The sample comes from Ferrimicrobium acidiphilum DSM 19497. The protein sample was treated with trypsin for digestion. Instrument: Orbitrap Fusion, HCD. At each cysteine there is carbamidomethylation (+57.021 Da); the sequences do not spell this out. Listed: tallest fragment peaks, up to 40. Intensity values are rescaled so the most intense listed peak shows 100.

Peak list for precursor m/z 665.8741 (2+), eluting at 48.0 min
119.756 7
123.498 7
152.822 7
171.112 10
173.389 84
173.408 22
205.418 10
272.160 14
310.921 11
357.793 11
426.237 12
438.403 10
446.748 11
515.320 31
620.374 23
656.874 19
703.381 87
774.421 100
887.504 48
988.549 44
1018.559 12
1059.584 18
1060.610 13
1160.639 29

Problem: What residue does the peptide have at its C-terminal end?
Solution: Lysine (K).

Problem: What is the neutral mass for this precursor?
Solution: It comes to 1329.734 Da, via (m/z − 1.00728) × 2.

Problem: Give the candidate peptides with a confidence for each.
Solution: VATATLAGMPSLAK
Confidence: 99%

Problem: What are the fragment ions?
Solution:
515.32  y5
703.38  y7
774.42  y8
887.50  y9
988.55  y10
1059.58  y11
1160.64  y12
171.11  b2
272.16  b3
426.24  b5-18
656.87  prec-18^2

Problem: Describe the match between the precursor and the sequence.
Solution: That is an error of +0.8 ppm, since the calculated m/z is 665.8736.